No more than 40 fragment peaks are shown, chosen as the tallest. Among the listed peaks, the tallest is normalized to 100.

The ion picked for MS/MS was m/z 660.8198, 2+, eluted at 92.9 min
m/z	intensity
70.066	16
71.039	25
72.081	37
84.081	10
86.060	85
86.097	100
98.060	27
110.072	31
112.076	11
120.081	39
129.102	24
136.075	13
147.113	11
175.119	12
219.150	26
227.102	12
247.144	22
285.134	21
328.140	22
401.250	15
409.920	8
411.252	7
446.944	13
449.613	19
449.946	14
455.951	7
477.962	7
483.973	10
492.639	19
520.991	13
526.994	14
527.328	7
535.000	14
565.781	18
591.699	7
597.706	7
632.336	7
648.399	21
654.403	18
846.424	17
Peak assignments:
  175.119 y1 +R
  632.336 y6
  846.424 y8 +VD
  565.781 y10^2 +HF
  328.140 b2 +[Carbamyl]-FH
  72.081 V immonium
  86.097 L/I immonium
  110.072 H immonium
  120.081 F immonium
Putative peptide: [Carbamyl]-FHFVDLAGSER
P(correct): 0.50
Competing matches: another sequence or form (confidence 0.50)
Precursor neutral mass: 1319.625 Da

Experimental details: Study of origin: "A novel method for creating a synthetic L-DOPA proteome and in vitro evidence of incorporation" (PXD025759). The biological source of the sample is Homo sapiens. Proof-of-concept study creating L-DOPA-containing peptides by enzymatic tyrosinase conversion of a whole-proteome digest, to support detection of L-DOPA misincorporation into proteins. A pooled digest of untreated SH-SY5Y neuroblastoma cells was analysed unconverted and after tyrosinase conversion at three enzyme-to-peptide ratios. Sample conditions: strain: SH-SY5Y; material: cell lysate tryptic digest (pooled, untreated cells); treatment: tyrosinase conversion; dose: tyrosinase:peptide 2:1. The digesting enzyme was trypsin. Measurements were performed with Q Exactive as the instrument.